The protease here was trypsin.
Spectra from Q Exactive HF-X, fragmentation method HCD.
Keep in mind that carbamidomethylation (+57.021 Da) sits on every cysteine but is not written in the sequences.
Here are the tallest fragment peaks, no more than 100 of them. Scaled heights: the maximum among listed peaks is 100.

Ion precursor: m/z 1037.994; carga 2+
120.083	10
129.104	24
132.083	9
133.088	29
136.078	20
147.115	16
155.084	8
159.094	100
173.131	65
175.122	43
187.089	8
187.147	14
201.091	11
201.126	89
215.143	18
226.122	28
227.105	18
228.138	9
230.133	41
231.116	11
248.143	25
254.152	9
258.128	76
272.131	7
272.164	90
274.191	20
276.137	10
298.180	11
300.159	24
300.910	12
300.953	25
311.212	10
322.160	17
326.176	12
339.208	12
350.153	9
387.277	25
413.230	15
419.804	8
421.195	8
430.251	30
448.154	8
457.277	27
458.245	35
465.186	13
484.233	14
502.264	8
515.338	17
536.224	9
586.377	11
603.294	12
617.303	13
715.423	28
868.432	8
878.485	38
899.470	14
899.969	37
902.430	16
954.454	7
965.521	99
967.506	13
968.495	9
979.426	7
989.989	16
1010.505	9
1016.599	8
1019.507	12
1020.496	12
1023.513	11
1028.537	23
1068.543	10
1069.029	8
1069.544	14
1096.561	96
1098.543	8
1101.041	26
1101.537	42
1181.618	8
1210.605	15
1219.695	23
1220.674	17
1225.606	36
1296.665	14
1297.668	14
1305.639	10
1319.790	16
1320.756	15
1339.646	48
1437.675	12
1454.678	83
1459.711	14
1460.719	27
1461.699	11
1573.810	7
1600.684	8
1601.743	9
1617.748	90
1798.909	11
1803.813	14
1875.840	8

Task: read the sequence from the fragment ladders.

Precursor m/z 1037.994 at 2+ works out to 2073.973 Da neutral mass.

y ions, from the C-terminus, starting at water plus a proton (19.018):
y1 175.122: +156.104 = R
y2 274.191: +99.069 = V
y3 387.277: +113.086 = L/I
y4 515.338: +128.061 = Q
y5 586.377: +71.039 = A
y6 715.423: +129.046 = tentatively E
y7 878.485: +163.062 = Y
y8 965.521: +87.036 = S
y9 1096.561: +131.040 = M
y10 1225.606: +129.045 = E
y11 1339.646: +114.040 = N
y12 1454.678: +115.032 = D
y13 1617.748: +163.070 = Y
y14 1803.813: +186.065 = W
MH+ minus the last y ion: 271.17 = residues not identified by this step

Start at 1.007 (a proton) and follow the b series from the N-terminus:
b2 201.126: +200.119 = maybe L/I + S, or T + V; order not shown
b3 272.164: +71.038 = A
b4 458.245: +186.081 = W
b(n) 979.426: +521.181 = residues not identified by this step

The steps fix (200.119 Da)AWYDNEMSY(129.046 Da)AQLVR, where a mass stands for residues that they leave open. Any L could be I.

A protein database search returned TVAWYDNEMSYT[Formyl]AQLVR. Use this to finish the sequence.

TV accounts for the 200.119 gap (calc. 200.116).
T[Formyl] accounts for the 129.046 gap (calc. 129.043).
Whole peptide: calculated 2073.947 Da, measured 2073.973.

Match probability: 0.90
Identified fragments: 136.078 is immonium Y | 159.094 is immonium W | 173.131 is a2 | 175.122 is y1 | 201.091 is int T[Formyl]A | 201.126 is b2 | 230.133 is int AW-CO | 254.152 is b3-H2O | 258.128 is int AW | 272.164 is b3 | 274.191 is y2 | 322.160 is int WY-CO | 350.153 is int WY | 387.277 is y3 | 421.195 is int AWY | 430.251 is a4 | 458.245 is b4 | 465.186 is int WYD | 515.338 is y4 | 536.224 is int AWYD | 586.377 is y5 | 715.423 is y6 | 878.485 is y7 | 965.521 is y8 | 979.426 is b8 | 1096.561 is y9 | 1225.606 is y10 | 1339.646 is y11 | 1454.678 is y12 | 1617.748 is y13 | 1803.813 is y14